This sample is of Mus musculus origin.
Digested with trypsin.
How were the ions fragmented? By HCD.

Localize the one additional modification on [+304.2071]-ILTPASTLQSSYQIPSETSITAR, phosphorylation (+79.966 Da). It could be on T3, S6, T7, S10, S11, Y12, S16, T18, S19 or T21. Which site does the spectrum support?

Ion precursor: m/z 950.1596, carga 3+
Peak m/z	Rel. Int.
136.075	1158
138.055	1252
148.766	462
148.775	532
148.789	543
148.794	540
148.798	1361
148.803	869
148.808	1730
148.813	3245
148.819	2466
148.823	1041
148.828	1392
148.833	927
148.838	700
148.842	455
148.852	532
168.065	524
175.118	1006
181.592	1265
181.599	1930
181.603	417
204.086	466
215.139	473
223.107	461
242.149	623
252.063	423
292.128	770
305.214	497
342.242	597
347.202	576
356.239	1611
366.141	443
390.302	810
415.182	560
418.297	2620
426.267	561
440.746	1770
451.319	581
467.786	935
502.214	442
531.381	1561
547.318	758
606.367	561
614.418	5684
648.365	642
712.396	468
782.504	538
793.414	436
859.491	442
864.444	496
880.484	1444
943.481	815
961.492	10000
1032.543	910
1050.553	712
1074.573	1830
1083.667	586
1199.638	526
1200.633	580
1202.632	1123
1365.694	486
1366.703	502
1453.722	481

The assignment to T3 agrees with b3 at 712.396 and b5 at 880.484, while the assignment to S6 does not. b3 at 712.396 and b5 at 880.484: consistent with T3, not with T7. The ion evidence from b3 at 712.396 and b5 at 880.484 matches a modified T3 and not a modification on S10. The site of modification is T3; the peptide is [+304.2071]-ILT[+79.9663]PASTLQSSYQIPSETSITAR.

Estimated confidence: confident, 99%
Fragment assignments: 136.075 [imm. Y], 175.118 [y1], 215.139 [internal TL], 242.149 [internal LQ], 292.128 [internal YQ], 305.214 [tag ion], 347.202 [y3], 390.302 [a1], 415.182 [internal PSET], 418.297 [b1], 502.214 [internal PSETS], 531.381 [b2], 547.318 [y5], 614.418 [b3-H3PO4], 648.365 [y6], 712.396 [b3], 782.504 [b5-H3PO4], 864.444 [y8], 880.484 [b5], 943.481 [y9-H2O], 961.492 [y9], 1050.553 [b7-H2O], 1074.573 [y10], 1083.667 [b8-H3PO4], 1202.632 [y11], 1365.694 [y12], 1366.703 [y12 13C]